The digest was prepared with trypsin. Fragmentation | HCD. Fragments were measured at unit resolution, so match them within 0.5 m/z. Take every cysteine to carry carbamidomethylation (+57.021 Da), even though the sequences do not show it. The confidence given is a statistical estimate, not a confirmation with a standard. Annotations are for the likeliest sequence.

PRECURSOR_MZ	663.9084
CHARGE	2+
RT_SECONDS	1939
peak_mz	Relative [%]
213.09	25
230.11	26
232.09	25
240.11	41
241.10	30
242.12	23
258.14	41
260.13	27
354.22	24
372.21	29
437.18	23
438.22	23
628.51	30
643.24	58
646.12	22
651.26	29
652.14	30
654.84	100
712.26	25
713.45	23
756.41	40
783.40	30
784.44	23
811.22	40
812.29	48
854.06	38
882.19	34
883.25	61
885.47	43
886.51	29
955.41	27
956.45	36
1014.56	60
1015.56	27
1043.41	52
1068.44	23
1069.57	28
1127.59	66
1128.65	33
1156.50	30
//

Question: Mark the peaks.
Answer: 628.51: y11(2+); 643.24: y6; 654.84: precursor-H2O(2+); 756.41: y7; 885.47: y8; 886.51: y8 iso1; 1014.56: y9; 1015.56: y9 iso1; 1127.59: y10; 1128.65: y10 iso1

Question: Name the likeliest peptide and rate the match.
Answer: AKLEELGLGLRK
Estimated confidence: 99%

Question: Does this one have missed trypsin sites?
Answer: No cut occurred after K2 and R11, so the count is 2.

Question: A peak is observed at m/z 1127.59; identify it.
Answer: It is y10 at m/z 1127.59: the last 10 residues (LEELGLGLRK), charge 1+.

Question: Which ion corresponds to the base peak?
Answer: m/z: 654.84 | Ion: precursor-H2O(2+) | Description: the whole peptide after loss of water